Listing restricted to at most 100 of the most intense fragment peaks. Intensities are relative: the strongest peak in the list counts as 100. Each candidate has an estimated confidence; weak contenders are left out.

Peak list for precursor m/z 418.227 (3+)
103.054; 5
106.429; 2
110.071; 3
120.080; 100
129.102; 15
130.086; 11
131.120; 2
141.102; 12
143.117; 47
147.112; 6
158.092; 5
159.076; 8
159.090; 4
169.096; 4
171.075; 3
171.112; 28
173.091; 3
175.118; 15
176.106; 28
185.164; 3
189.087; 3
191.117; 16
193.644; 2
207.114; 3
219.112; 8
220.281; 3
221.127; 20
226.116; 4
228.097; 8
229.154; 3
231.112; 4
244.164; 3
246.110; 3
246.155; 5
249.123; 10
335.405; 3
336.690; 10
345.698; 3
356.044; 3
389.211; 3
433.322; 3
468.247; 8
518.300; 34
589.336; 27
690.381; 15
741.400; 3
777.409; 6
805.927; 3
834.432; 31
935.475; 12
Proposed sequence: VAFTGSTATGK[Carbamidomethyl]R, more likely than not
Measured neutral mass: 1251.659 Da
Peak annotations: 175.118 = y1, 518.300 = y4, 589.336 = y5, 690.381 = y6, 345.698 = y6(2+), 777.409 = y7, 389.211 = y7(2+), 834.432 = y8, 935.475 = y9, 468.247 = y9(2+), 171.112 = b2, 158.092 = y1-NH3, 336.690 = y6-H2O(2+), 143.117 = a2, 159.076 = int(TG), 171.075 = int(ST-H2O), 173.091 = int(TA), 189.087 = int(ST), 191.117 = int(AF-CO), 219.112 = int(AF), 221.127 = int(FT-CO), 231.112 = int(FT-H2O), 249.123 = int(FT), 120.080 = F immonium

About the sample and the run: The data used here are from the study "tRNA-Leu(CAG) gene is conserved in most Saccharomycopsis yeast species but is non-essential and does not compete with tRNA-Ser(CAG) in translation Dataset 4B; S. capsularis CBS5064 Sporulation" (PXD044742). The sample originates from Saccharomycopsis capsularis. Conditions of this sample: strain: CBS 5064; material: cells; treatment: sporulation conditions; medium: YM agar; time: 24 days at 25 °C. The peptides result from digestion with trypsin. MS/MS acquired on Q Exactive. Processing: isotope clusters collapsed and converted to charge 1; other peaks left as measured.